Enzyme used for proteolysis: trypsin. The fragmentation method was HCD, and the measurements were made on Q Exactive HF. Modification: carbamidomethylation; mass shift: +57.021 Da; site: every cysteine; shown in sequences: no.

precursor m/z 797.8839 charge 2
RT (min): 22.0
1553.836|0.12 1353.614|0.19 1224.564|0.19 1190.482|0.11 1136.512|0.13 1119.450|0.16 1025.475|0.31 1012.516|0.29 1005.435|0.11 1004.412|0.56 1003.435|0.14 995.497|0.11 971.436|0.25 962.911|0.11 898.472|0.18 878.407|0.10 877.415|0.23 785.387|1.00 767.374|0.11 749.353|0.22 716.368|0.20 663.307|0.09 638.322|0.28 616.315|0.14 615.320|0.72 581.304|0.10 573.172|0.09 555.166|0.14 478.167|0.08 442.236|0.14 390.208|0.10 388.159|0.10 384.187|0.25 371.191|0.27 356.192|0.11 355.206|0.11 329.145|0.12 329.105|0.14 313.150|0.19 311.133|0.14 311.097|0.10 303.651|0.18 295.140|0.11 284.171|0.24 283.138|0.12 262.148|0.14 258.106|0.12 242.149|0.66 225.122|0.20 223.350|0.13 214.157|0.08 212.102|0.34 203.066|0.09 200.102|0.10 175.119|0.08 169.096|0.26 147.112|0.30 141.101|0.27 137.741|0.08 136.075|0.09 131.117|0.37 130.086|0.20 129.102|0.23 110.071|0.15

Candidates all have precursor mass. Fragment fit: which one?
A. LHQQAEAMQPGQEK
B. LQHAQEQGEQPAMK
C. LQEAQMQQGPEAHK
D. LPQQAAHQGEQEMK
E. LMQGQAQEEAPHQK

LQEAQMQQGPEAHK, choice C.

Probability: 99%
Peaks accounted for:
m/z 242.149: b2
m/z 1025.475: y9
m/z 147.112: y1
m/z 638.322: y6
m/z 371.191: b3
m/z 284.171: y2
m/z 877.415: y8-NH3
m/z 129.102: y1-H2O
m/z 749.353: y7-NH3
m/z 225.122: b2-NH3
m/z 130.086: y1-NH3
m/z 1224.564: y11
m/z 1353.614: y12
m/z 110.071: H immonium
m/z 311.133: QEA-H2O internal
m/z 1136.512: y10-NH3
m/z 283.138: QGP internal
m/z 329.145: QEA internal
m/z 355.206: y3
m/z 581.304: y5
m/z 214.157: a2